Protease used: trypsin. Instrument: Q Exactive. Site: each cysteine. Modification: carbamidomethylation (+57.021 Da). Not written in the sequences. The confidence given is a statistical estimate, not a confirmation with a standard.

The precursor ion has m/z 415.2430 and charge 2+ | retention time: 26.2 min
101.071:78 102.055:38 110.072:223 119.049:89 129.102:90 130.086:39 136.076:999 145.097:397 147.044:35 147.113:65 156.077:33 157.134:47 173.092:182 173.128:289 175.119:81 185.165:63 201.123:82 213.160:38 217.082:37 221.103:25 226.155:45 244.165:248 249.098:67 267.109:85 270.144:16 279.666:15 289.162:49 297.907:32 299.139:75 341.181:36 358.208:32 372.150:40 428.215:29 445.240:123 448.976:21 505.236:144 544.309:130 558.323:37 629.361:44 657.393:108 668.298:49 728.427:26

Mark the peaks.
y1 at 147.11 | y2 at 244.17 | y3 at 358.21 | y4 at 445.24 | y5 at 544.31 | y6 at 657.39 | y7 at 728.43 | b2 at 173.09 | y1-H2O at 129.10 | y1-NH3 at 130.09 | y2-H2O at 226.16 | y3-NH3 at 341.18 | y4-NH3 at 428.22 | a2 at 145.10

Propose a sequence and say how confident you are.
TALVSNPK
Est. probability: 99%

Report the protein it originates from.
Transthyretin (TTR, F6UL68), residues 139 to 146.